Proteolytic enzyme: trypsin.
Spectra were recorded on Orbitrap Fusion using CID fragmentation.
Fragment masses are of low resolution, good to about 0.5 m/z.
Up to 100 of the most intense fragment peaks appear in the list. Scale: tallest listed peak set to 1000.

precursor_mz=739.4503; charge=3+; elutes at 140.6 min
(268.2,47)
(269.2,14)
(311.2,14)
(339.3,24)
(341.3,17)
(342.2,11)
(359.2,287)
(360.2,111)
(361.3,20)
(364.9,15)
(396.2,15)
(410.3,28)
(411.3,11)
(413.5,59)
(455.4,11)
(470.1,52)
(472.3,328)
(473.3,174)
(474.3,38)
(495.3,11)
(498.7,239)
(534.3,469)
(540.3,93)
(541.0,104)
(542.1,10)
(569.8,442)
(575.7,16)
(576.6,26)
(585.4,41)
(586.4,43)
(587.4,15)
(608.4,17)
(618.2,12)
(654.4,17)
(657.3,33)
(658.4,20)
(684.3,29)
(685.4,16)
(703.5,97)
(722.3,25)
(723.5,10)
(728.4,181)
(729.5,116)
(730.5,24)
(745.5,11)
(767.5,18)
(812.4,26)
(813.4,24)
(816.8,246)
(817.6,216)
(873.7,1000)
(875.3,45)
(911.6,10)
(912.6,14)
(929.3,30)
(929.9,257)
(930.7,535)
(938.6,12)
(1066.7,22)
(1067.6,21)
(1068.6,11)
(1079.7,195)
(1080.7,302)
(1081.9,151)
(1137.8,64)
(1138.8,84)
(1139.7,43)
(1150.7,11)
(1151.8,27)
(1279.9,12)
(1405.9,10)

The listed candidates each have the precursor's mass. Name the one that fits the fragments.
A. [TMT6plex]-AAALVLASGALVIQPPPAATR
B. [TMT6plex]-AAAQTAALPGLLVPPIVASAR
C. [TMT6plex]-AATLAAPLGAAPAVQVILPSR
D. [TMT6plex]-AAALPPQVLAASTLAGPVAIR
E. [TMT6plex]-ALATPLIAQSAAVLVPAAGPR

It is C, [TMT6plex]-AATLAAPLGAAPAVQVILPSR. In terms of matched b and y ions, the counts are 0 for A, 2 for B, 17 for C, 2 for D and 3 for E.

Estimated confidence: 99%
Fragment annotation:
y3: 359.2
y4: 472.3
b10^2+: 534.3
y10^2+: 540.3
b11^2+: 569.8
y5: 585.4
b4: 586.4
b4 M+1: 587.4
b5: 657.3
y6: 684.3
y6 M+1: 685.4
b6: 728.4
y7: 812.4
b16^2+: 816.8
b18^2+: 929.9
b8: 938.6
b10: 1066.7
y10: 1079.7
b11: 1137.8